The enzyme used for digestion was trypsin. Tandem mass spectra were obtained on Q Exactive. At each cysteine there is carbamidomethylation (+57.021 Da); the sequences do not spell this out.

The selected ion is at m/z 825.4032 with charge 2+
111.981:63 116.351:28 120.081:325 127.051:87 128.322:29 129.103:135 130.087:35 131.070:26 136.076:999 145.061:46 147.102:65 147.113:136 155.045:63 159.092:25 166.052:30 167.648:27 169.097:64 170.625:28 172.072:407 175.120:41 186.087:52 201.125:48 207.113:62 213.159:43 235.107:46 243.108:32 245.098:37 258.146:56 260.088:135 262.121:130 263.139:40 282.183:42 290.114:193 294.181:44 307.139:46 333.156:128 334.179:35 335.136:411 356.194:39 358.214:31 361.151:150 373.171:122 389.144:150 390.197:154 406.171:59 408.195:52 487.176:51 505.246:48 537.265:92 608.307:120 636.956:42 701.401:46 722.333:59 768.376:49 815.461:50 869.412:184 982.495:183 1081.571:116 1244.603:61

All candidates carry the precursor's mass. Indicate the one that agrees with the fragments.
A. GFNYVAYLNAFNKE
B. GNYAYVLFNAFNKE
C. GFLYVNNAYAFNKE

B, which is GNYAYVLFNAFNKE. Matched b and y ions: 4 for A, 10 for B and 3 for C.

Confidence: 0.99
Matched peaks: 390.197 y_3 +NKE, 537.265 y_4 +F, 608.307 y_5 +A, 722.333 y_6 +N, 869.412 y_7 +F, 982.495 y_8 +L, 1081.571 y_9 +V, 172.072 b_2 +GN, 335.136 b_3 +Y, 406.171 b_4 +A, 258.146 y_2-H2O, 373.171 y_3-NH3, 155.045 b_2-NH3, 389.144 b_4-NH3, 307.139 a_3, 186.087 NA internal, 207.113 YA-CO internal, 213.159 VL internal, 235.107 YA internal, 263.139 YV internal, 333.156 FNA internal, 120.081 imm. F, 136.076 imm. Y